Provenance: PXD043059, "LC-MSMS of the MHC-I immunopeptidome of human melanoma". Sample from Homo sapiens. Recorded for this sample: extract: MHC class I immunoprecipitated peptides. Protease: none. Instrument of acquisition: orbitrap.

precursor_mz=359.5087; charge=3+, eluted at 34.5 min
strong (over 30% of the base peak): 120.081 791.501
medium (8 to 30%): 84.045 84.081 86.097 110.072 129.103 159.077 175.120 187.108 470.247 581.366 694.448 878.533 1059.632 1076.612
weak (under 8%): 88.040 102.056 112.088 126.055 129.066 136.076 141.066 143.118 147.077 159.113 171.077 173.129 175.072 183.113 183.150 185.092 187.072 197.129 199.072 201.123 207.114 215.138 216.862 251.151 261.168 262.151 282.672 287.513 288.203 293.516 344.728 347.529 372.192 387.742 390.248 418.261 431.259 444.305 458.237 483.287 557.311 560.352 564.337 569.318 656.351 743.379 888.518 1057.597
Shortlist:
#1 DAFSSVGTHR | firm
Modifications: none; Calculated mass: 1075.5047 Da; Bonds covered: 7 of 9; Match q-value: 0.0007; Protein match: Ceramide transfer protein (CERT1, Q9Y5P4); Taxon: Homo sapiens; Neutral mass: 1075.504 Da
Peak labels: a1 = 88.040, H immonium = 110.072, R-NH3 immonium = 112.088, F immonium = 120.081, a2 = 159.077, y1 = 175.120, b2 = 187.072, y3²⁺ = 207.114, y7²⁺ = 372.192, y4 = 470.247, y5 = 569.318, y6 = 656.351, y7 = 743.379